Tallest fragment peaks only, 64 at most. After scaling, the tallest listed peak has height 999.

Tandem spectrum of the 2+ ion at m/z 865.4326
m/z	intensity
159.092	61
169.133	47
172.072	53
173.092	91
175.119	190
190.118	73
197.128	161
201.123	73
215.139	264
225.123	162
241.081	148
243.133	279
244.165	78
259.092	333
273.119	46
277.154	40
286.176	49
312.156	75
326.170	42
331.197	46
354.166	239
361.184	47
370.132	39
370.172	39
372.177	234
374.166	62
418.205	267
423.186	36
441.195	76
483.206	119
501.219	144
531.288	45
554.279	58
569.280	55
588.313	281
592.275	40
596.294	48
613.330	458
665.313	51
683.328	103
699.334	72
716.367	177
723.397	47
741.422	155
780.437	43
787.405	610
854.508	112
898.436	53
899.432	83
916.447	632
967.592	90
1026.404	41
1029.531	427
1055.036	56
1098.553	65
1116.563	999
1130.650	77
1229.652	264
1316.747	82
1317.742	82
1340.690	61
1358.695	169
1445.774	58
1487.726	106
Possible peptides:
#1 ELEELSLEAQGIGADR | confident
PTMs: none
Elemental formula: C72H120N20O29
Theoretical neutral mass: 1728.8530 Da
Explained peaks:
| m/z | ion |
|---|---|
| 175.119 | y1 |
| 201.123 | internal LS |
| 215.139 | a2 |
| 225.123 | b2-H2O |
| 241.081 | internal EE-H2O |
| 243.133 | b2 |
| 259.092 | internal EE |
| 273.119 | y2-NH3 |
| 354.166 | b3-H2O |
| 361.184 | y3 |
| 372.177 | b3 |
| 418.205 | y4 |
| 483.206 | b4-H2O |
| 501.219 | b4 |
| 531.288 | y5 |
| 588.313 | y6 |
| 596.294 | b5-H2O |
| 683.328 | b6-H2O |
| 699.334 | y7-NH3 |
| 716.367 | y7 |
| 787.405 | y8 |
| 898.436 | y9-H2O |
| 916.447 | y9 |
| 1029.531 | y10 |
| 1098.553 | y11-H2O |
| 1116.563 | y11 |
| 1229.652 | y12 |
| 1340.690 | y13-H2O |
| 1358.695 | y13 |
| 1487.726 | y14 |

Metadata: Derived from Rattus norvegicus. Recorded for this sample: material: beta cell line (insulinoma cells); extract: anti-FLAG co-immunoprecipitate, on-bead tryptic digest. Protease for the digest: trypsin. The mass spectrometer used was Q Exactive, with HCD as the fragmentation method.